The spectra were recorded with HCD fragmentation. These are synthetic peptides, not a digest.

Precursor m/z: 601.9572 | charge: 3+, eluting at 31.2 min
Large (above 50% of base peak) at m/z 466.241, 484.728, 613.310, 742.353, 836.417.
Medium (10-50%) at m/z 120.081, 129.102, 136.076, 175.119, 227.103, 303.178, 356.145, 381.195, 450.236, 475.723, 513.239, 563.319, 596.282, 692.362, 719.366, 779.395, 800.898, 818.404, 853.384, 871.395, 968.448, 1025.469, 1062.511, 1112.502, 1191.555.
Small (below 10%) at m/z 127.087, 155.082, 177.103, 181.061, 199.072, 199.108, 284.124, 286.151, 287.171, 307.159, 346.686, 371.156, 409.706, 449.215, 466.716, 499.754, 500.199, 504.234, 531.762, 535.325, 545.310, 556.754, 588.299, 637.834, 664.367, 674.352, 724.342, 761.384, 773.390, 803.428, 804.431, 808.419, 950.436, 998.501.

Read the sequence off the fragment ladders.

The precursor m/z of 601.9572 at charge 3+ translates to a neutral mass of 1802.850 Da.

y series, read from the C-terminus, beginning at water plus a proton (19.018):
y1 175.119: +156.101 = R
y2 303.178: +128.059 = Q
y3 466.241: +163.063 = Y
y4 613.310: +147.069 = F
y5 742.353: +129.043 = E
y6 871.395: +129.042 = E
y7 968.448: +97.053 = P
y8 1025.469: +57.021 = G
y9 1112.502: +87.033 = S
The whole peptide (MH+) lies 691.36 above the last y ion, matching a stretch of undetermined residues

The b ions, taken from the N-terminus, build up from a proton (1.007):
b? 287.171: +286.164 = a stretch of undetermined residues
b? 450.236: +163.065 = Y
b? 563.319: +113.083 = L/I
b? 692.362: +129.043 = E
b? 779.395: +87.033 = S
b? 836.417: +57.022 = G
b? 1062.511: +226.094 = a gap that fits E + P (order open)
b? 1191.555: +129.044 = E

So far the sequence reads [286.164]YLESGPEEFYQR, with masses in place of the unread parts. I and L are not distinguished.

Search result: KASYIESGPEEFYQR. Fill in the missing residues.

Gap 286.164 -> KAS (286.164)
Its calculated mass is 1802.848 Da, and the precursor gives 1802.850.

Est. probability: 0.99
Fragment annotation:
y1	175.119
y2	303.178
y3	466.241
y4	613.310
y4²⁺	307.159
y5	742.353
y6	871.395
y7	968.448
y7²⁺	484.728
y8	1025.469
y8²⁺	513.239
y9	1112.502
y9²⁺	556.754
b3	287.171
b4	450.236
b5	563.319
b6	692.362
b6²⁺	346.686
b7	779.395
b8	836.417
b10	1062.511
b10²⁺	531.762
b11	1191.555
b11²⁺	596.282
y2-NH3	286.151
y3-NH3	449.215
y5-H2O	724.342
y6-H2O	853.384
y7-H2O	950.436
y7-H2O²⁺	475.723
y8-H2O²⁺	504.234
b5-H2O	545.310
b6-H2O	674.352
b7-H2O	761.384
b7-H2O²⁺	381.195
b8-H2O	818.404
b8-H2O²⁺	409.706
a5	535.325
a6	664.367
a8	808.419
int(GP-CO)	127.087
int(GP)	155.082
int(PE-CO)	199.108
int(PE)	227.103
int(GPE)	284.124
int(PEE)	356.145
int(ESGP)	371.156
Imm-F	120.081
Imm-Y	136.076